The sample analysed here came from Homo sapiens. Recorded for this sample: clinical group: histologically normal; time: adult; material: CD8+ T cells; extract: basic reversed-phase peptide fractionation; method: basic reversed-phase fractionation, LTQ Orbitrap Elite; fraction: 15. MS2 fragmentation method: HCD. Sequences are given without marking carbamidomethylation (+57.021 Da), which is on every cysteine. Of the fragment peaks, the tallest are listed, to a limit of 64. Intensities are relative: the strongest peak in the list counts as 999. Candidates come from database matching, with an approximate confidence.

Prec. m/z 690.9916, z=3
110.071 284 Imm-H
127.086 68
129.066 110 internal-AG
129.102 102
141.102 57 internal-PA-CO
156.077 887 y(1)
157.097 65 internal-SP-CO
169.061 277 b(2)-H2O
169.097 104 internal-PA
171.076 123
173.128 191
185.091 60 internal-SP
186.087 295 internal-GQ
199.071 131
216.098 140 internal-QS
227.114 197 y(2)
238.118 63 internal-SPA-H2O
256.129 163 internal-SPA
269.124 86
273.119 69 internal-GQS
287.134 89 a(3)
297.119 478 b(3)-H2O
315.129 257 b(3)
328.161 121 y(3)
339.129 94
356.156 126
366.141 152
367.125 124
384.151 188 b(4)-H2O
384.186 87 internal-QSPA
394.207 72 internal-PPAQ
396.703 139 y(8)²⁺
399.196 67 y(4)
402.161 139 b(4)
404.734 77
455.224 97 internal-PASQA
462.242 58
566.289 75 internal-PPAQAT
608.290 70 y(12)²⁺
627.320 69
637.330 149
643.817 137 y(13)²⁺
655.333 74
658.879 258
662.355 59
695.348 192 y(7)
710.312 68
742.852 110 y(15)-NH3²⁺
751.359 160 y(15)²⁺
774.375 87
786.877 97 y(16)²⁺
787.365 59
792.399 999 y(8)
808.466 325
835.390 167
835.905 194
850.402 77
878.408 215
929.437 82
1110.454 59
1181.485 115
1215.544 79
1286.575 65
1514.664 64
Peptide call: EGQSPASQAGTQHPPAQATAH
Reliability: high
PTMs: none; Molecular formula: C85H131N29O32; Calculated monoisotopic mass: 2069.9515 Da; Error: +0.7 ppm; Explained intensity: 64%; From protein: Ras and Rab interactor 3 (RIN3, Q8TB24); Protein positions: 500-520; Taxon: Homo sapiens; Order taken from the database: E1-Q3, S7-Q8, G10-H13, P15-Q17